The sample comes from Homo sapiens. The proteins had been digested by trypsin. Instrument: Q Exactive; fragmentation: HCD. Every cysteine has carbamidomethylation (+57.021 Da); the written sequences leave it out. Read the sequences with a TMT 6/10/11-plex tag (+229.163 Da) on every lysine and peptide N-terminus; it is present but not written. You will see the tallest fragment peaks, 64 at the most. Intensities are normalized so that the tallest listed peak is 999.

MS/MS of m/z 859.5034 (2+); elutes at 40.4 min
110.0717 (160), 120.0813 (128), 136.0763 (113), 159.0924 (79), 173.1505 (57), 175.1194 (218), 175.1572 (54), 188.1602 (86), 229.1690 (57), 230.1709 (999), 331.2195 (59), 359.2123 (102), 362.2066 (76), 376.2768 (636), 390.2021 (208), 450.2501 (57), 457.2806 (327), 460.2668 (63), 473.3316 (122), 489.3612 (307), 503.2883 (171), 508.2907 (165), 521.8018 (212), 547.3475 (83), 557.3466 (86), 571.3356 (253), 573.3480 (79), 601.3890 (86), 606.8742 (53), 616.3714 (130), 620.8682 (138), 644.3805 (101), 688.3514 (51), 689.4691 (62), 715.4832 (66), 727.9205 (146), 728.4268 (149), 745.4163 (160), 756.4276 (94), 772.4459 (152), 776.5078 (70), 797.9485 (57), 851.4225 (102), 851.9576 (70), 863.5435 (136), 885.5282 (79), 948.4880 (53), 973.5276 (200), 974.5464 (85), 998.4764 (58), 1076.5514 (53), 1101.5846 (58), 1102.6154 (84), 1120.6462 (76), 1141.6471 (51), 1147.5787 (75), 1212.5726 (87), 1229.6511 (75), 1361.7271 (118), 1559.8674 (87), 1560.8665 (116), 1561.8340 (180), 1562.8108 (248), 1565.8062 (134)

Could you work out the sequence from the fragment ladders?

A precursor at m/z 859.5034 with charge 2+ means a neutral mass of 1716.992 Da.

b series, reading in from the N-terminus, initial value a proton (1.007):
b1 390.2021: +389.1948 = C(+57.02) with the terminal +229.16
b2 503.2883: +113.0862 = L/I
b3 616.3714: +113.0831 = L/I
b4 745.4163: +129.0449 = E
b6 973.5276: +228.1113 = a gap, perhaps D + L/I, or E + V, or M + P
b7 1101.5846: +128.0570 = Q
b8 1229.6511: +128.0665 = Q
What remains between the final b ion and the whole peptide (MH+, less water)? 470.34 = a gap, perhaps K(+229.16) + L/I

Combined: CLLE[gap 228.1113]QQ[gap 470.34]. These steps give only the mass of each gap. I and L are not distinguished.

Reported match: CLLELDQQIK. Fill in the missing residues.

228.1113: LD, 228.111 by calculation
470.34: IK(tmt), 470.342 by calculation
The whole peptide comes to 1716.985 Da, against 1716.992 measured.

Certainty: firm
Matched peaks: 230.1709 = whole tag; 362.2066 = a1; 376.2768 = y1; 390.2021 = b1; 489.3612 = y2; 503.2883 = b2; 616.3714 = b3; 745.4163 = b4; 973.5276 = b6; 1101.5846 = b7; 1229.6511 = b8